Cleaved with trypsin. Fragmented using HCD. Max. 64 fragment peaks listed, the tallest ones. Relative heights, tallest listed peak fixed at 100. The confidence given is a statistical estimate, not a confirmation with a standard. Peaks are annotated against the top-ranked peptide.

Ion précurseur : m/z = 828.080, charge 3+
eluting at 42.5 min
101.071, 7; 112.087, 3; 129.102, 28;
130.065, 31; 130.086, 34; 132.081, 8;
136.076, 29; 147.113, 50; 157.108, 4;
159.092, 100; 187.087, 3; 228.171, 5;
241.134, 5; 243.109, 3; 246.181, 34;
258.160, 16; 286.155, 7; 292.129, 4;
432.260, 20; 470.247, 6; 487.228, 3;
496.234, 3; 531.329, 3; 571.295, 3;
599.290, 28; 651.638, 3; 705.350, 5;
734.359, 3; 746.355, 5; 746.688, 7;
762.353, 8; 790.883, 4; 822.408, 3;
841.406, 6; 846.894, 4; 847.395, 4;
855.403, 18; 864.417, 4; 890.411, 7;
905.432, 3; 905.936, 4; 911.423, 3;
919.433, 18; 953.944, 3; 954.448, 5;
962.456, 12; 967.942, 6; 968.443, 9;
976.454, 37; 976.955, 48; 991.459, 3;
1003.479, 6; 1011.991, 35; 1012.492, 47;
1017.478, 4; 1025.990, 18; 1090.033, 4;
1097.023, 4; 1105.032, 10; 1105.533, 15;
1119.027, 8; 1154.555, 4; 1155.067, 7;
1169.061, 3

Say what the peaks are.
147.113 (y1), 246.181 (y2), 432.260 (y3), 531.329 (y4), 470.247 (b5), 599.290 (b6), 762.353 (b7), 890.411 (b8), 991.459 (b9), 496.234 (b9^2), 705.350 (b12^2), 790.883 (b14^2), 855.403 (b15^2), 919.433 (b16^2), 976.454 (b17^2), 1025.990 (b18^2), 1119.027 (b19^2), 129.102 (y1-H2O), 130.086 (y1-NH3), 228.171 (y2-H2O), 1154.555 (y20-H2O^2), 487.228 (b9-H2O^2), 846.894 (b15-NH3^2), 967.942 (b17-NH3^2), 1017.478 (b18-NH3^2), 571.295 (a6), 734.359 (a7), 822.408 (precursor-NH3^3), 243.109 (int QN), 258.160 (int VW-CO), 286.155 (int VW), 292.129 (int YQ), 101.071 (imm. Q), 112.087 (imm. R-NH3), 136.076 (imm. Y), 159.092 (imm. W), 847.395 (b15-NH3^2+i), 968.443 (b17-NH3^2+i), 976.955 (b17^2+i), 1155.067 (y20-H2O^2+i)

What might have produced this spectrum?
RANGAEYQTYVRGNEQNVWVK (secure)

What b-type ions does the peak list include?
b5, b6, b7, b8, b9, b12, b14, b15, b16, b17, b18 and b19.

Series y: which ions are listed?
y1, y2, y3 and y4.